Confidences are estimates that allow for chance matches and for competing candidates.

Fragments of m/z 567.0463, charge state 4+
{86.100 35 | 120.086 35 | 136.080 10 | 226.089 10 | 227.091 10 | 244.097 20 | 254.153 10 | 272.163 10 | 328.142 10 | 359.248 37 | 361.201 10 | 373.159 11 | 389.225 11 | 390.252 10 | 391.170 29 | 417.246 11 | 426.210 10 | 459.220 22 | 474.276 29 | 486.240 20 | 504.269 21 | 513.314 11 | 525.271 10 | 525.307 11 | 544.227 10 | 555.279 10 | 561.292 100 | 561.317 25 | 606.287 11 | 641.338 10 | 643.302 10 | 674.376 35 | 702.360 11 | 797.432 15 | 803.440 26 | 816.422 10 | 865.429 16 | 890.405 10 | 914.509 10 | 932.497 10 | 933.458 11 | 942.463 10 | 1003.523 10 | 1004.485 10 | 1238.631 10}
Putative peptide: ENFIPTIVNFSAEEISDAIR (confidence 0.90)
Modified residues: none
Chemical formula: C101H157N25O34
Calculated mass: 2264.1325 Da
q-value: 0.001
Taxon: Homo sapiens
Measured neutral mass: 2264.156 Da
Residues whose order the peaks leave open: E1-N2, I4-T6, I7-V8, N9-S11, A12-E13, E14-I15, A18-R20
Labelled peaks: {"immonium L/I": 86.100, "b2-H2O": 226.089, "b2": 244.097, "y3": 359.248, "b3-H2O": 373.159, "b3": 391.170, "y4": 474.276, "b4-H2O": 486.240, "y5": 561.317, "b6": 702.360, "b7-H2O": 797.432, "y7": 803.440, "b8": 914.509, "y9": 1003.523}

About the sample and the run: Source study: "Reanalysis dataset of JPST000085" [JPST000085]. Origin (species): Homo sapiens. The sample: strain: 585A1 induced pluripotent stem cell line; material: cells. Proteolysis: trypsin. Instrument = TripleTOF 5600.